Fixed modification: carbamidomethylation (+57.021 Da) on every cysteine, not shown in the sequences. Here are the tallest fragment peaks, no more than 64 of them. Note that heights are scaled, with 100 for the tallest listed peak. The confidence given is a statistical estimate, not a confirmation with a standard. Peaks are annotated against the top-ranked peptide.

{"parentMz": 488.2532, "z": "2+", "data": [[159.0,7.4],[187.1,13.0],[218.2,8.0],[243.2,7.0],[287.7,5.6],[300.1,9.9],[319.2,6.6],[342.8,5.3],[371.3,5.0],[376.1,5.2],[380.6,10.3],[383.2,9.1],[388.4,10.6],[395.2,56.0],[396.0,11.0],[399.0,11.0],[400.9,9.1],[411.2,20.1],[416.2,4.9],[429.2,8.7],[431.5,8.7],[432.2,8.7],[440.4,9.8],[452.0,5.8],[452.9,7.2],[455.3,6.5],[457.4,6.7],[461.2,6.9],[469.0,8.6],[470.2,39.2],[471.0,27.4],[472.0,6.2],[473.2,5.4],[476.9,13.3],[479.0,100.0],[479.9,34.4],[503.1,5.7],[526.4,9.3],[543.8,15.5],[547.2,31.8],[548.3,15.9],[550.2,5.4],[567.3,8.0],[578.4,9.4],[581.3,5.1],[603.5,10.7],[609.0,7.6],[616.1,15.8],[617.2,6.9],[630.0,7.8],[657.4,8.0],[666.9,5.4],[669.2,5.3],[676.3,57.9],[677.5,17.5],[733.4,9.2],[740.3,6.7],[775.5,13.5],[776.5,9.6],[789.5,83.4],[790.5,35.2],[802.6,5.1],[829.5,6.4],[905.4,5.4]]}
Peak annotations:
- 159.0: a2
- 187.1: b2
- 218.2: y2
- 300.1: b3
- 319.2: y3
- 395.2: y7++
- 411.2: b4-H2O
- 429.2: b4
- 432.2: y4
- 452.9: y8++
- 479.0: precursor-H2O++
- 547.2: y5
- 657.4: b6
- 676.3: y6
- 677.5: y6 iso1
- 740.3: b7-H2O
- 789.5: y7
- 790.5: y7 iso1
- 829.5: b8
Suggested sequence: ADLEDLTAK
Match confidence: very high
Other candidates: none found
Modified residues: none
Formula: C41H70N10O17
Calculated monoisotopic mass: 974.4920 Da
Intensity explained: 52%
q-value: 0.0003
Organism: Ceratopteris richardii
Residues whose order the peaks leave open: none

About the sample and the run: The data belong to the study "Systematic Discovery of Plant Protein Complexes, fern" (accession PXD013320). The sample is from Ceratopteris richardii. The sample: run type: fraction series; material: frond extract; extract: native extract, size exclusion chromatography. Digestion: trypsin. For these measurements the instrument was Orbitrap Fusion. Low-resolution MS/MS; allow 0.5 m/z on fragment masses.